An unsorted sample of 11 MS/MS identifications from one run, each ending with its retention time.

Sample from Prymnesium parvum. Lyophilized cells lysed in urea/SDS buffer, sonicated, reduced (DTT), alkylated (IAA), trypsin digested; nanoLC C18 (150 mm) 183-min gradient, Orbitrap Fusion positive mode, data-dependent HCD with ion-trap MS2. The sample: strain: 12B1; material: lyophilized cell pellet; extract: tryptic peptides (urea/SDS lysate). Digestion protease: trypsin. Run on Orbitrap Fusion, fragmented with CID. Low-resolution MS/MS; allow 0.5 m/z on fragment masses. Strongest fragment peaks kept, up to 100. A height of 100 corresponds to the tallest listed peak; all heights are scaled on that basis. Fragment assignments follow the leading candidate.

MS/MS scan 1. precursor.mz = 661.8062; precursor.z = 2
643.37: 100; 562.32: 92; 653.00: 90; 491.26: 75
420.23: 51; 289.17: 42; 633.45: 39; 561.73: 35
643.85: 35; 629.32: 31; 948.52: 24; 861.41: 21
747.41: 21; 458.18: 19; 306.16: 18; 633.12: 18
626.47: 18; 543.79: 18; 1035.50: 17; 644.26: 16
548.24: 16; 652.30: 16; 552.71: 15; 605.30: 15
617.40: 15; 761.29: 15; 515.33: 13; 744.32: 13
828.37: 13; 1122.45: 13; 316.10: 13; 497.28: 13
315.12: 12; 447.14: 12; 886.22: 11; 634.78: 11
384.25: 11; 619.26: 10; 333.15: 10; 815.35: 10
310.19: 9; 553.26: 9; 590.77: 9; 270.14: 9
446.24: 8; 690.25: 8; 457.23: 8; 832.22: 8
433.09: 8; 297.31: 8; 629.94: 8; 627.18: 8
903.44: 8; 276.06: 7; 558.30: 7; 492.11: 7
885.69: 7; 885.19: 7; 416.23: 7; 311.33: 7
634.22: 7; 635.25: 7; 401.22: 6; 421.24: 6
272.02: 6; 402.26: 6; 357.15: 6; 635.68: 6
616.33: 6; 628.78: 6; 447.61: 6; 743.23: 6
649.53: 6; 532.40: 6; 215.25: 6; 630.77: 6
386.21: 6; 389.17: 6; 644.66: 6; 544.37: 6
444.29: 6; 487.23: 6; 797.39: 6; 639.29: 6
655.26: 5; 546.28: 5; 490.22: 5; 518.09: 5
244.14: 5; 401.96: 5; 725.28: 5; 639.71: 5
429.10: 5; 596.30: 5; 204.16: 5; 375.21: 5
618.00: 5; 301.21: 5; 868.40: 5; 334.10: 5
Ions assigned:
y2 +MR: 306.16
y3 +N: 420.23
y4 +A: 491.26
y5 +A: 562.32
y6 +A: 633.45
y7 +N: 747.41
y8 +N: 861.41
y9 +S: 948.52
y10 +S: 1035.50
y11 +S: 1122.45
y11^2: 561.73
y12^2 +S: 605.30
b4: 375.21
b7 +SNN: 690.25
b8 +A: 761.29
b10 +AA: 903.44
y2-NH3: 289.17
y5-H2O: 544.37
y6-NH3: 616.33
b3-H2O: 270.14
b4-H2O: 357.15
b5-H2O: 444.29
b6-H2O: 558.30
b8-NH3: 744.32
b9-NH3: 815.35
prec-H2O^2: 653.00
y3 isotope: 421.24
y4 isotope: 492.11
Sequences that fit:
* LSSSSNNAAANMR (confidence 0.99)
RT: 23.7 min

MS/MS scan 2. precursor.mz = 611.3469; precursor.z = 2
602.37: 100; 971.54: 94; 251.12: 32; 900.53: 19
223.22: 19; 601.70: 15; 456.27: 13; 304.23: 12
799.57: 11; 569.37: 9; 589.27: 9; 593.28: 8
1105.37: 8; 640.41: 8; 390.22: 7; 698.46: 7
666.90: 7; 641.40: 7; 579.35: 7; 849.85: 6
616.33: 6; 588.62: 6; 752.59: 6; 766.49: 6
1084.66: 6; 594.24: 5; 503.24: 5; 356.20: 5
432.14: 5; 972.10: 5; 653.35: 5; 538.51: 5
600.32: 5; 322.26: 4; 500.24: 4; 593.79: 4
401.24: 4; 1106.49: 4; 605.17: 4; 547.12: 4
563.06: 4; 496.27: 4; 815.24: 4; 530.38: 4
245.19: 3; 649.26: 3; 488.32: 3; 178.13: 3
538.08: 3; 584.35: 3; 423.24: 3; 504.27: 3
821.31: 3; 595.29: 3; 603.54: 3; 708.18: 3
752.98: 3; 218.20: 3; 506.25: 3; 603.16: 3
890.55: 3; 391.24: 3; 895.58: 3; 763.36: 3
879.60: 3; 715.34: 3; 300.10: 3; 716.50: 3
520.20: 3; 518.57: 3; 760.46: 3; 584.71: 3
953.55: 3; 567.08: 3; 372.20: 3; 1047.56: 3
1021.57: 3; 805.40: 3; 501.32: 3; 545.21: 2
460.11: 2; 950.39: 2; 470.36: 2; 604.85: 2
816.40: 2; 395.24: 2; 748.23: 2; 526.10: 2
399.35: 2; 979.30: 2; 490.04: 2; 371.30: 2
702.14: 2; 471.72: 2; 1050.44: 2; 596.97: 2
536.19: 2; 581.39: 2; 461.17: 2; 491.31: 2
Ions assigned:
y4: 456.27
y5 +L: 569.37
y6 +E: 698.46
y7 +T: 799.57
y8 +T: 900.53
y9 +A: 971.54
y10 +I: 1084.66
b2 +HI: 251.12
b3 +A: 322.26
b4 +T: 423.24
b6 +TE: 653.35
b7 +L: 766.49
b10 +PAL: 1047.56
y9-H2O: 953.55
b3-H2O: 304.23
b5-H2O: 506.25
a2: 223.22
a4: 395.24
prec-H2O^2: 602.37
Sequences that fit:
* HIATTELPALR (confidence 0.99)
RT: 56.1 min

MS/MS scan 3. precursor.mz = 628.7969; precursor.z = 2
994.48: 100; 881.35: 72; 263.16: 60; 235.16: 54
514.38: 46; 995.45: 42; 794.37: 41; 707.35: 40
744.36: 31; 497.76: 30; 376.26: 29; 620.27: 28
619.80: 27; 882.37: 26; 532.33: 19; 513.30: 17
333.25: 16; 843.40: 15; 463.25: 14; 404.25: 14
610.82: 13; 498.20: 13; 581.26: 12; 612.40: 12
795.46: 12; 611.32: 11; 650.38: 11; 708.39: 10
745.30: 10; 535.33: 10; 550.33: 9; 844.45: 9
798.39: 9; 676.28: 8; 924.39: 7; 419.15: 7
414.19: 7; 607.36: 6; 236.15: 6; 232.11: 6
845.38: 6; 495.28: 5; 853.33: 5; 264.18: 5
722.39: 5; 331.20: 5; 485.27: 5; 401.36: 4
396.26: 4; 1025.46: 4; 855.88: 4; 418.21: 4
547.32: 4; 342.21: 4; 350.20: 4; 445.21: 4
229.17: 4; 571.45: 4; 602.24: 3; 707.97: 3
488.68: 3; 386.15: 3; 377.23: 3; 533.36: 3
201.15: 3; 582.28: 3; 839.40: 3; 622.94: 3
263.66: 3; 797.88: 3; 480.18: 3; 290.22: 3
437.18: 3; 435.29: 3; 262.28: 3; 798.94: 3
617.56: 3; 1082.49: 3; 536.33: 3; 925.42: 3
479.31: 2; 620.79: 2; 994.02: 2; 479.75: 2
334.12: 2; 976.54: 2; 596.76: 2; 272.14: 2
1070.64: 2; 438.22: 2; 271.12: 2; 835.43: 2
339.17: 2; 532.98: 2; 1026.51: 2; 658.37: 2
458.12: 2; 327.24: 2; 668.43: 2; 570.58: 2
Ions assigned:
y2 +GR: 232.11
y3 +T: 333.25
y4 +A: 404.25
y5 +M: 535.33
y6 +D: 650.38
y7 +G: 707.35
y8 +S: 794.37
y9 +S: 881.35
y10 +L: 994.48
y10^2: 497.76
b2 +YV: 263.16
b3 +L: 376.26
b4 +S: 463.25
b5 +S: 550.33
b6 +G: 607.36
b7 +D: 722.39
b8 +M: 853.33
b9 +A: 924.39
b10 +T: 1025.46
b11 +G: 1082.49
y10-H2O: 976.54
b4-H2O: 445.21
b5-H2O: 532.33
b8-H2O: 835.43
a2: 235.16
a4: 435.29
prec-H2O^2: 619.80
b3 isotope: 377.23
y5 isotope: 536.33
y8 isotope: 795.46
y9 isotope: 882.37
b9 isotope: 925.42
y10 isotope: 995.45
b10 isotope: 1026.51
Sequences that fit:
* YVLSSGDMATGR (confidence 0.99)
RT: 55.4 min

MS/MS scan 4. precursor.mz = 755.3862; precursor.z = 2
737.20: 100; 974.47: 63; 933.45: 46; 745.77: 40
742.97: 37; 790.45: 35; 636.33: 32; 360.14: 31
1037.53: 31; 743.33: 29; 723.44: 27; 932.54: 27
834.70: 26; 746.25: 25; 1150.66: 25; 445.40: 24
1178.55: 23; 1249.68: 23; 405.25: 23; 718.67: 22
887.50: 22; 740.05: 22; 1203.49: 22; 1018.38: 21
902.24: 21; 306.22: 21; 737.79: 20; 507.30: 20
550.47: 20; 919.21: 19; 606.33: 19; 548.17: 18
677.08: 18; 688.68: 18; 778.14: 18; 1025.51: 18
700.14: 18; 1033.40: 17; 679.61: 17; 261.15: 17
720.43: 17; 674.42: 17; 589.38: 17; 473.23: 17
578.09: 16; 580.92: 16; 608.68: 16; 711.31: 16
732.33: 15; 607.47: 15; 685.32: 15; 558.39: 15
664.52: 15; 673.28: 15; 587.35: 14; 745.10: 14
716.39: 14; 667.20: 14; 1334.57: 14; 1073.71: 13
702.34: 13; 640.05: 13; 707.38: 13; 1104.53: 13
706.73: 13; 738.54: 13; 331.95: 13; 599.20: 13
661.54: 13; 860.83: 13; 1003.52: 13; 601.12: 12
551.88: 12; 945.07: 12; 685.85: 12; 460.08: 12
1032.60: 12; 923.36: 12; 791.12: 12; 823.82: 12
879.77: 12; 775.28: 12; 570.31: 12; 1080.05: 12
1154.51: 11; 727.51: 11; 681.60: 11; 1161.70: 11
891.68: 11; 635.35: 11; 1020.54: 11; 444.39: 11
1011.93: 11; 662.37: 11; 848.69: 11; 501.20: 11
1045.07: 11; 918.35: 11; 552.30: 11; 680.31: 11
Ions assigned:
y6: 737.20
y7 +W: 923.36
y8 +N: 1037.53
y9 +I: 1150.66
y10 +V: 1249.68
b2 +LM[Oxidation]: 261.15
b3 +V: 360.14
b4 +I: 473.23
b5 +N: 587.35
b9: 1178.55
b5-NH3: 570.31
y4 or a4: 445.40
Sequences that fit:
* LM[Oxidation]VINWEYLNKA (confidence 0.99)
RT: 100.4 min

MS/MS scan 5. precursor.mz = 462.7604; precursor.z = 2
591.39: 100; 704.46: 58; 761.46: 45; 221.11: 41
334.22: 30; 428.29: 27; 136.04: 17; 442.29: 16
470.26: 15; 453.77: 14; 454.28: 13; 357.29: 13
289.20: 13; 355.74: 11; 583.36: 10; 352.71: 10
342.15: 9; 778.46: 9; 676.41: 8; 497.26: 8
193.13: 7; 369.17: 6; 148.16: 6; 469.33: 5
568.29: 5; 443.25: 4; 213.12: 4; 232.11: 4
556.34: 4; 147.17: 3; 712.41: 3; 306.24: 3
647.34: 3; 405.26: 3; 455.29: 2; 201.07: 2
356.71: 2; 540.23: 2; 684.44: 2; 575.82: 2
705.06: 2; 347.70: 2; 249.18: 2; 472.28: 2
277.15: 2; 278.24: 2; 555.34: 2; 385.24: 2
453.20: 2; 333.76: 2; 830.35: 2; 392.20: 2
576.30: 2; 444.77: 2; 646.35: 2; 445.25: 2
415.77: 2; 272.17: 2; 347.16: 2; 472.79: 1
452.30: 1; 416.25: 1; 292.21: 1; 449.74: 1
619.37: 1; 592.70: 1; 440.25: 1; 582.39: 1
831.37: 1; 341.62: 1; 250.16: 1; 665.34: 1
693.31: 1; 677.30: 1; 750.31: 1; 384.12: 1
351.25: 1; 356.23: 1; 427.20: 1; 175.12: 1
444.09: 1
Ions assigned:
y1 +K: 147.17
y3 +PI: 357.29
y4 +A: 428.29
y5 +Y: 591.39
y6 +L: 704.46
y6^2: 352.71
y7 +G: 761.46
b2 +YG: 221.11
b3 +L: 334.22
b4 +Y: 497.26
b5 +A: 568.29
b7 +PI: 778.46
b6-H2O: 647.34
a2: 193.13
a3: 306.24
a4: 469.33
a5: 540.23
prec-H2O^2: 453.77
Sequences that fit:
* YGLYAPIK (confidence 0.98)
RT: 65.8 min

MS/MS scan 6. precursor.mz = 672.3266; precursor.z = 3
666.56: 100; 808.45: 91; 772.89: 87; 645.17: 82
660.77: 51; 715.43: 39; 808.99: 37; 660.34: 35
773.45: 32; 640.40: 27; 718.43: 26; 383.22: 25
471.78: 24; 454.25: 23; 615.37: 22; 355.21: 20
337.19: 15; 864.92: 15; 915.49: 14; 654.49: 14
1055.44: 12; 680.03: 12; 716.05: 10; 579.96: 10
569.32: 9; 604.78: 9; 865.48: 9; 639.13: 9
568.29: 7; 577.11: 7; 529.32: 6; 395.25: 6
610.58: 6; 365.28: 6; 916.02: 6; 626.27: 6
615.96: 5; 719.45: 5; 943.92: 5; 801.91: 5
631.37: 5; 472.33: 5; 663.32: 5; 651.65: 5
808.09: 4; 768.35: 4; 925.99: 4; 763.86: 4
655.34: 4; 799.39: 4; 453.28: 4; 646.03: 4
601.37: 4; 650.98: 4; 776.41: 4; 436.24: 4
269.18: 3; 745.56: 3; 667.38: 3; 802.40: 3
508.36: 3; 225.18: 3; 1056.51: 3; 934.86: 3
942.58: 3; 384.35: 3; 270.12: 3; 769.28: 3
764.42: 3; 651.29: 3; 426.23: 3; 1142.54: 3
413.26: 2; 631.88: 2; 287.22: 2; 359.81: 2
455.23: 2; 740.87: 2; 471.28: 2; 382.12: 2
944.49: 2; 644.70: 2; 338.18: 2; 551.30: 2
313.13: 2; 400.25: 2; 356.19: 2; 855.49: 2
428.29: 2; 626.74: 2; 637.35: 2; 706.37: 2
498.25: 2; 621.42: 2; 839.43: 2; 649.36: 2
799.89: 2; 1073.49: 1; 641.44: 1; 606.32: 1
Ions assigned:
y3 +TM[Oxidation]K: 395.25
y4 +I: 508.36
y6 +PI: 718.43
y8 +SH: 942.58
y9^2 +D: 529.32
y10^2 +T: 579.96
y11^2 +A: 615.37
y12^2 +E: 680.03
y13^2 +A: 715.43
y14^2 +D: 772.89
y15^2 +A: 808.45
y16^2 +I: 864.92
y17^2 +T: 915.49
y18^2 +G: 943.92
b3 +QGT: 287.22
b5 +IA: 471.28
b11: 1073.49
b4-NH3: 383.22
b5-H2O: 453.28
b5-NH3: 454.25
b6-H2O: 568.29
b6-NH3: 569.32
b8-H2O: 768.35
b11-H2O: 1055.44
b13-H2O^2 or b7-NH3: 640.40
prec-H2O^3: 666.56
b4-NH3 isotope: 384.35
b5-NH3 isotope: 455.23
y6 isotope: 719.45
b11-H2O isotope: 1056.51
Sequences that fit:
* QGTIADAEATDSHPIITM[Oxidation]K (confidence 0.99)
RT: 55.0 min

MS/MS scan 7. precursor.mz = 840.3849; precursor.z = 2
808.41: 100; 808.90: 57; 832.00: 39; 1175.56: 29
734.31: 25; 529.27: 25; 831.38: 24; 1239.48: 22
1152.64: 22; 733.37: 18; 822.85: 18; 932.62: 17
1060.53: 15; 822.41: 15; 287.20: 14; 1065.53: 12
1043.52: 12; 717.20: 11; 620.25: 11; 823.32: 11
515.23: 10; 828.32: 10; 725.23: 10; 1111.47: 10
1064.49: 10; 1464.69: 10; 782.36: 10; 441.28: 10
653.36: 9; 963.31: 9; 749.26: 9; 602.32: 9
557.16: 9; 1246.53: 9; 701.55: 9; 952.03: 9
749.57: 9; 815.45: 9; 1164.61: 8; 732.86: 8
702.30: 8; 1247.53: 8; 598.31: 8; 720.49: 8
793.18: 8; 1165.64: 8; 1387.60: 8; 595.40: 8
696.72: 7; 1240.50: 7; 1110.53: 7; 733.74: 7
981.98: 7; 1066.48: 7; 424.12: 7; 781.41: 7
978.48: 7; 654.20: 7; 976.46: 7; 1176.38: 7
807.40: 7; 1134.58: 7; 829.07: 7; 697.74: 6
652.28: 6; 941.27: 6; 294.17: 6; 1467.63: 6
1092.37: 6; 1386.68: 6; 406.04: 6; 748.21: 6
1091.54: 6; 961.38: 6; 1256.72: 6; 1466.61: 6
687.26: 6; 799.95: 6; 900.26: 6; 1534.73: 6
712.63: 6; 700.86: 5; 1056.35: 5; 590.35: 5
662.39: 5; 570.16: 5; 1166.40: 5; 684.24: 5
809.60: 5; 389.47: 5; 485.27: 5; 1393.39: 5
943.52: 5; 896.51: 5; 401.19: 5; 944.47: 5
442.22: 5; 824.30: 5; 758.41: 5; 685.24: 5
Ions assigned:
y2 +M[Oxidation]K: 294.17
y3 +F: 441.28
y4 +E: 570.16
y5 +F: 717.20
y7 +SK: 932.62
y8 +Q: 1060.53
y9 +D: 1175.56
y10 +A: 1246.53
y12 +AF: 1464.69
y12^2: 732.86
b3 +SQA: 287.20
b6 +FAD: 620.25
b7 +Q: 748.21
b9 +SK: 963.31
b10 +F: 1110.53
b11 +E: 1239.48
b12 +F: 1386.68
y3-NH3: 424.12
y6-NH3: 828.32
y8-NH3: 1043.52
b6-H2O: 602.32
a8: 807.40
prec-H2O^2: 831.38
y9 isotope: 1176.38
b11 isotope: 1240.50
y10 isotope: 1247.53
Sequences that fit:
* SQAFADQSKFEFM[Oxidation]K (confidence 0.99)
RT: 64.3 min

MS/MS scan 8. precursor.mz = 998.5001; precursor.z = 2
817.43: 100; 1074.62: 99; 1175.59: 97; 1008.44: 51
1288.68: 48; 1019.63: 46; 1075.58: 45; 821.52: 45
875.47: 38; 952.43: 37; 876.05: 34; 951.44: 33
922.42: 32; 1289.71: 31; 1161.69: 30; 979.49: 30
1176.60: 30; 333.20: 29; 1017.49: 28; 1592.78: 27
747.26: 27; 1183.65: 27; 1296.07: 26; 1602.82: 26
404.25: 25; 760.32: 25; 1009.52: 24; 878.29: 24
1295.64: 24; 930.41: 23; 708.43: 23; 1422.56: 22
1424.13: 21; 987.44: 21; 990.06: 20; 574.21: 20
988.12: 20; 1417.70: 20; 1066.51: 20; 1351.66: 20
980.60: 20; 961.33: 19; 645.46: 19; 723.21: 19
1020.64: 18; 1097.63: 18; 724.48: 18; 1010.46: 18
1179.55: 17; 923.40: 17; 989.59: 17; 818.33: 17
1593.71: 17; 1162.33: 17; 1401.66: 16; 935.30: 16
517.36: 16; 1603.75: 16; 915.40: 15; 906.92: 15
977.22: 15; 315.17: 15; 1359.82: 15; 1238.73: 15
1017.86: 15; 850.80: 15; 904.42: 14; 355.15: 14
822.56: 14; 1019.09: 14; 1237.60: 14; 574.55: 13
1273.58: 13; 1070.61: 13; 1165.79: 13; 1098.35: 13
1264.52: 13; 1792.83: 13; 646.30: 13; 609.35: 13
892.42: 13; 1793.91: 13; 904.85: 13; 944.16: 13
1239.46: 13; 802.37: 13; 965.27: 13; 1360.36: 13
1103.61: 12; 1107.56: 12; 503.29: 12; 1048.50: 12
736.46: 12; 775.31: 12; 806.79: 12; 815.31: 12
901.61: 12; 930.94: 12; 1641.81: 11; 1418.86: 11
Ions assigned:
y3 +EGK: 333.20
y4 +A: 404.25
y5 +L: 517.36
y6 +G: 574.21
y7 +A: 645.46
y8 +D: 760.32
y9 +G: 817.43
y10 +L: 930.41
y11 +S: 1017.49
y12 +G: 1074.62
y13 +T: 1175.59
y14 +L: 1288.68
y15 +E: 1417.70
y18 +GGA: 1602.82
y19^2 +F: 875.47
b7: 708.43
b8 +L: 821.52
b9 +T: 922.42
b10 +G: 979.49
b11 +S: 1066.51
b12 +L: 1179.55
b14 +GD: 1351.66
b17 +AGL: 1592.78
b19 +AE: 1792.83
y3-H2O: 315.17
b9-H2O: 904.42
b11-H2O: 1048.50
b12-H2O: 1161.69
prec-H2O^2: 989.59
y9 isotope: 818.33
b8 isotope: 822.56
b9 isotope: 923.40
b10 isotope: 980.60
y12 isotope: 1075.58
y13 isotope: 1176.60
y14 isotope: 1289.71
y15 isotope: 1418.86
b17 isotope: 1593.71
y18 isotope: 1603.75
b19 isotope: 1793.91
Sequences that fit:
* VFFGGAELTGSLGDAGLAEGK (confidence 0.99)
RT: 105.2 min

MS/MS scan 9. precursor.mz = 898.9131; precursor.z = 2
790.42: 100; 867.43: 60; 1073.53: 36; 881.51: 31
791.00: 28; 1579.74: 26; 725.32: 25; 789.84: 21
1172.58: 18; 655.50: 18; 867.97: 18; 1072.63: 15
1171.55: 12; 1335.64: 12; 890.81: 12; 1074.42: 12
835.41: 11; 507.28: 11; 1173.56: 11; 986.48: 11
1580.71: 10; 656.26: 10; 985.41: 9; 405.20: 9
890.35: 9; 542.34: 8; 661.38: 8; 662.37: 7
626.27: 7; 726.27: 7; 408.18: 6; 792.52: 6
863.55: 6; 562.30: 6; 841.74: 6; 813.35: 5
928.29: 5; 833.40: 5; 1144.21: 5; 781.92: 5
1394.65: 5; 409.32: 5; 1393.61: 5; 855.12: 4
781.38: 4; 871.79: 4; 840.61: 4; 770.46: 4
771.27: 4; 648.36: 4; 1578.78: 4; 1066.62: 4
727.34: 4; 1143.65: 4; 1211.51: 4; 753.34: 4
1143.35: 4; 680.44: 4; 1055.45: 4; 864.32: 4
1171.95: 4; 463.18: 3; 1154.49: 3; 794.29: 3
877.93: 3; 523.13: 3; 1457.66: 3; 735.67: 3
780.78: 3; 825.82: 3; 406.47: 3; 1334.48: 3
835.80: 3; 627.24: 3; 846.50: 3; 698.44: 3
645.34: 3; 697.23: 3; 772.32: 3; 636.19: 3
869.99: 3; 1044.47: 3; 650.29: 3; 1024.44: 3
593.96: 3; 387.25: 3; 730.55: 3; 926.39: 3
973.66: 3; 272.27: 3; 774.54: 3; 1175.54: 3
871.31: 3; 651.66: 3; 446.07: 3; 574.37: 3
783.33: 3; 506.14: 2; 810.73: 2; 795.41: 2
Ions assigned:
y4: 405.20
y5 +H: 542.34
y6 +L: 655.50
y7 +D: 770.46
y10 +GSA: 985.41
y11 +S: 1072.63
y12 +V: 1171.55
y15 +PFY: 1578.78
y15^2: 789.84
b4: 463.18
b5 +Y: 626.27
b6 +V: 725.32
y4-H2O: 387.25
y7-NH3: 753.34
y11-NH3: 1055.45
y12-NH3: 1154.49
b7-H2O: 794.29
a6: 697.23
b5 isotope: 627.24
b6 isotope: 726.27
Sequences that fit:
* AM[Oxidation]PFYVSGSADLHGSNK (confidence 0.99)
RT: 55.6 min

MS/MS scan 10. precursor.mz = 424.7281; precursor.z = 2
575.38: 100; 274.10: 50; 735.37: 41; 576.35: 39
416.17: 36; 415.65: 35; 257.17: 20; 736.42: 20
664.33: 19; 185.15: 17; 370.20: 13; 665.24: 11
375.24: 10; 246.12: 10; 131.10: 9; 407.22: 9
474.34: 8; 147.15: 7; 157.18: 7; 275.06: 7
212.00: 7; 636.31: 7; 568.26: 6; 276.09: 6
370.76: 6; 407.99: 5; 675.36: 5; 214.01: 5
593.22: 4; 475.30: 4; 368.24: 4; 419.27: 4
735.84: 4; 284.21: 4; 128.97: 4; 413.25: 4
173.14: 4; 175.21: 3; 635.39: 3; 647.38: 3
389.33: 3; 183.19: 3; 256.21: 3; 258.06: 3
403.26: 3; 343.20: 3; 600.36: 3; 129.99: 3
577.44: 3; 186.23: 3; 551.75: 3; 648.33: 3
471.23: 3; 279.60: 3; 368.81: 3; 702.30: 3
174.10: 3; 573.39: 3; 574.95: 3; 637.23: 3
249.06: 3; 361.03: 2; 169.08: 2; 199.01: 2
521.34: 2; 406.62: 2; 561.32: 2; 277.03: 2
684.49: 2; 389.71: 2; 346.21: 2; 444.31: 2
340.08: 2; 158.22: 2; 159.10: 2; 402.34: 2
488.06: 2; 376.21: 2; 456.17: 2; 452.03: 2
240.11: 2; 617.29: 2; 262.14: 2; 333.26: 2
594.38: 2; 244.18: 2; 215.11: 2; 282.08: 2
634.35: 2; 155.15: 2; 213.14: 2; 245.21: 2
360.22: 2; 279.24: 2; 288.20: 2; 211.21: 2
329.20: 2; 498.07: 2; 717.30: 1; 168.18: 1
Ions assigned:
y1 +K: 147.15
y5: 575.38
y6 +C[Carbamidomethyl]: 735.37
b2 +IC[Carbamidomethyl]: 274.10
b5 +TVV: 573.39
b6 +E: 702.30
b2-H2O: 256.21
b2-NH3: 257.17
a2: 246.12
b3 or y3: 375.24
prec-H2O^2: 416.17
y5 isotope: 576.35
Sequences that fit:
* IC[Carbamidomethyl]TVVEK (confidence 0.99)
RT: 24.0 min

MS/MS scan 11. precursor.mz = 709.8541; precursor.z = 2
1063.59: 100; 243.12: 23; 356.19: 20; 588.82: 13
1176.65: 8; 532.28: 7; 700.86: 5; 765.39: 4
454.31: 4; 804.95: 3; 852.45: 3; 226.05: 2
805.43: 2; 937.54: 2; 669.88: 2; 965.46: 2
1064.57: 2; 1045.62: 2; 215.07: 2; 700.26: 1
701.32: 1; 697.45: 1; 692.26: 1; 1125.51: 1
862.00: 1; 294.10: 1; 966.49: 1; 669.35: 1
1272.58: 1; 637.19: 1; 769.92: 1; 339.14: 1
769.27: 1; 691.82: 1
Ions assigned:
y3 +C[Carbamidomethyl]FK: 454.31
y6 +PTL: 765.39
y9 +PNS: 1063.59
y9^2: 532.28
y10 +L: 1176.65
y10^2: 588.82
b3 +NGA: 243.12
b4 +L: 356.19
b11: 1125.51
b12 +F: 1272.58
b3-NH3: 226.05
b4-NH3: 339.14
a10: 937.54
prec-H2O^2: 700.86
y9 isotope: 1064.57
Sequences that fit:
* NGALPNSPTLC[Carbamidomethyl]FK (confidence 0.99)
RT: 78.1 min